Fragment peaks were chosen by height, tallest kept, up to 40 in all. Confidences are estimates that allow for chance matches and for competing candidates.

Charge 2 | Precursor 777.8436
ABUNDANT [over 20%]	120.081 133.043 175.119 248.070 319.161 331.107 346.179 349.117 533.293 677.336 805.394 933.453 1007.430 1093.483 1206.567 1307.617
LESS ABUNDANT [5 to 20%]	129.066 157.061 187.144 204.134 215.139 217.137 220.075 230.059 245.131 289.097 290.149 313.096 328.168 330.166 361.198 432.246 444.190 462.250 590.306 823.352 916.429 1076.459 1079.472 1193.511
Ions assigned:
y(1)+ +R 175.119
y(2)+ +W 361.198
y(3)+ +T 462.250
y(4)+ +Q 590.306
y(5)+ +S 677.336
y(6)+ +Q 805.394
y(7)+ +Q 933.453
y(8)+ +C[+57.0215] 1093.483
y(9)+ +L 1206.567
y(10)+ +T 1307.617
b(2)+ +C[+57.0215]S 248.070
b(3)+ +T 349.117
y(7)-NH3+ 916.429
y(8)-NH3+ 1076.459
b(2)-H2O+ 230.059
b(3)-H2O+ 331.107
b(4)-H2O+ 444.190
a(1)+ 133.043
a(2)+ 220.075
internal-TL-CO 187.144
internal-TL 215.139
internal-C[+57.0215]Q 289.097
Candidate: C[+57.0215]STLC[+57.0215]QQSQTWR
Confidence: 0.99
Competing matches: none
PTMs: carbamidomethylation on C1 and carbamidomethylation on C5; Molecular formula: C62H99N21O22S2; Monoisotopic mass: 1553.6715 Da; Precursor error: +0.7 ppm; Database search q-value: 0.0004; Observed mass: 1553.673 Da; Order not fixed by the main ion series: C1-S2

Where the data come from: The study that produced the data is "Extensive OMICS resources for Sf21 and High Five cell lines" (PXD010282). Species in the dataset: Spodoptera frugiperda and Trichoplusia ni. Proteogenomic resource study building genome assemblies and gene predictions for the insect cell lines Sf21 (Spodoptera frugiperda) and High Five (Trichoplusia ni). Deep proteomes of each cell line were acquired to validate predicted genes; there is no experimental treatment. The sample: strain: Sf21; material: cells; extract: tryptic peptides, high pH reversed-phase prefractionated; method: MaxQuant Andromeda peak list, HCD FTMS. Digested with trypsin. The software merged each recognised isotope cluster into one peak at charge 1.